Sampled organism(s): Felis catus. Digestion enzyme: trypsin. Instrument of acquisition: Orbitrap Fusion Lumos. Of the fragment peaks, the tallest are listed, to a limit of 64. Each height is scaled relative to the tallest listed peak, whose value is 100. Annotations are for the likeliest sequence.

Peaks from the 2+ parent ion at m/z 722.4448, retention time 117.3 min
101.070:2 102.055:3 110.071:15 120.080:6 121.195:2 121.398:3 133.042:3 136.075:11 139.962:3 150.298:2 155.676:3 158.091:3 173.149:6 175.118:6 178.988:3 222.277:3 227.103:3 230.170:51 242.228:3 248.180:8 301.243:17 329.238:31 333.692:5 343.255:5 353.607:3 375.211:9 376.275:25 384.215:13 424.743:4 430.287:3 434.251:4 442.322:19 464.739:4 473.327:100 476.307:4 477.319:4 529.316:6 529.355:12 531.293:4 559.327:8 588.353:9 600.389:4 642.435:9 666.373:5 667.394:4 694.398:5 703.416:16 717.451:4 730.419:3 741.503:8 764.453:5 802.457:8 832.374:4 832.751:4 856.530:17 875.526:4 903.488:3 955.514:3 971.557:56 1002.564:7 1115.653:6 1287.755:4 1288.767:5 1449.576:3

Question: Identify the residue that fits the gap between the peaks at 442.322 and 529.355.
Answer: Taking the difference yields 87.033, in agreement with serine (S), residue mass 87.032.

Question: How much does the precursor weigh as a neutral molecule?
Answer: 1442.875 Da, i.e. (m/z − 1.00728) × 2.

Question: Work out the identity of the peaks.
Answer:
mz,ion
376.275,y1 +K(tmt)
473.327,y2 +P
588.353,y3 +D
802.457,y5 +VD
1002.564,y7 +SL
1115.653,y8 +L
329.238,b1 +(tmt)-V
442.322,b2 +L
529.355,b3 +S
642.435,b4 +L
741.503,b5 +V
856.530,b6 +D
971.557,b7 +D
301.243,a1
230.170,cleaved tag

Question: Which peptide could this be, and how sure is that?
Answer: (tmt)-VLSLVDDPK(tmt)
ID confidence: 0.99

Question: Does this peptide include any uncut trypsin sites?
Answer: None present.

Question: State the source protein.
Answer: Large ribosomal subunit protein mL37 (MRPL37, A0ABI7YJE5), residues 136 to 144.